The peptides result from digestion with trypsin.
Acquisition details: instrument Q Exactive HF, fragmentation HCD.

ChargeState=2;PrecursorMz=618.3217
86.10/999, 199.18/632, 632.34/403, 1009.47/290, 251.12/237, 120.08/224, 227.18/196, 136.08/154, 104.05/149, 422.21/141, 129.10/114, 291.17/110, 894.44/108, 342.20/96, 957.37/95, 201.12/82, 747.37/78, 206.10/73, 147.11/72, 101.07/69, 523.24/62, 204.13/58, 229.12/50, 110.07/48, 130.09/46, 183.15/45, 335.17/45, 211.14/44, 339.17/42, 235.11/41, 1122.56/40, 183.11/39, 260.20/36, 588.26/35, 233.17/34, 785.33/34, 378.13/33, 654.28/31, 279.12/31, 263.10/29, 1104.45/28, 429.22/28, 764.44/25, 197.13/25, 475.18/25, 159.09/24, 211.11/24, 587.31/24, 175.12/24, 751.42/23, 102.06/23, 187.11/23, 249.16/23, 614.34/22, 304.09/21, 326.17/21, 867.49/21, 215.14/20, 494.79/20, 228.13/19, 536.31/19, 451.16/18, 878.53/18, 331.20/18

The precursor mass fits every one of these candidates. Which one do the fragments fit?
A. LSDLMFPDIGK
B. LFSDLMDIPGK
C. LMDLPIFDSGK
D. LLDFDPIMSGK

Option D.

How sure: confident
Assigned peaks: 86.10 -> immonium L/I, 199.18 -> a2, 632.34 -> y6, 1009.47 -> y9, 120.08 -> immonium F, 227.18 -> b2, 104.05 -> immonium M, 422.21 -> y4, 129.10 -> y1-H2O, 291.17 -> y3, 894.44 -> y8, 342.20 -> b3, 201.12 -> int. LD-CO, 747.37 -> y7, 147.11 -> y1, 204.13 -> y2, 229.12 -> int. LD, 130.09 -> y1-NH3, 183.15 -> int. PI-CO, 211.14 -> int. PI, 235.11 -> int. DF-CO, 1122.56 -> y10, 378.13 -> int. DFD, 263.10 -> int. DF, 429.22 -> int. PIMS, 475.18 -> int. DFDP, 187.11 -> y2-NH3, 614.34 -> y6-H2O, 326.17 -> int. DPI
Another precursor seems to contribute: MFGDMMGMMGK [z=2] - 279.12 -> b2, 335.17 -> y3, 523.24 -> y5, 654.28 -> y6, 957.37 -> y9